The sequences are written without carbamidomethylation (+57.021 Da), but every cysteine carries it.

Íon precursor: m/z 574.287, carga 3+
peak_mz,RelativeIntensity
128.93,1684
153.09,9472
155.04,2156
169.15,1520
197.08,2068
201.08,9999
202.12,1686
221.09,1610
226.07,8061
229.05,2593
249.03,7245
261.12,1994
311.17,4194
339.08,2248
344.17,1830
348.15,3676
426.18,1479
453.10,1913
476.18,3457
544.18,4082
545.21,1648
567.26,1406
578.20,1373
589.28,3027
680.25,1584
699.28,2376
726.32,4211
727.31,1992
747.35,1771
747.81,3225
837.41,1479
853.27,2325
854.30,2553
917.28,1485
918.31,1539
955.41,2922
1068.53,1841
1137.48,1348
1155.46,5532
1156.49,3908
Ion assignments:
y_8	917.28
y_9^3 +I	344.17
y_10^2 +F	589.28
y_11^3 +V	426.18
b_2 +(pyro)-QH	249.03
b_3 +V	348.15
b_5 +PV	544.18
y_1-H2O	128.93
a_2	221.09
b_5 isotope	545.21
Proposed sequence: (pyro)-QHVPVFISDQM(ox)VGHK
Estimated confidence: fairly confident
Mods: cyclisation to pyroglutamate on the N-terminus and oxidation on M11
Chemical formula: C77H117N21O22S
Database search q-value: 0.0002
Species: Trichodesmium erythraeum
Order not shown by the fragments: Q1-H2, S8-K15

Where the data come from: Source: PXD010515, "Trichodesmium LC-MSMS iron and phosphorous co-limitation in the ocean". Organism: Trichodesmium erythraeum IMS101. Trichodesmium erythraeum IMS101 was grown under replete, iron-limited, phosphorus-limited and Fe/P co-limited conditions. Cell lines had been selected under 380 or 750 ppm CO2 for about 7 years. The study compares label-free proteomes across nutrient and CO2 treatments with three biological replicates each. Sample details: strain: IMS101. Protease for the digest: trypsin. The instrument used was Orbitrap Fusion. Fragments were measured at unit resolution, so match them within 0.5 m/z.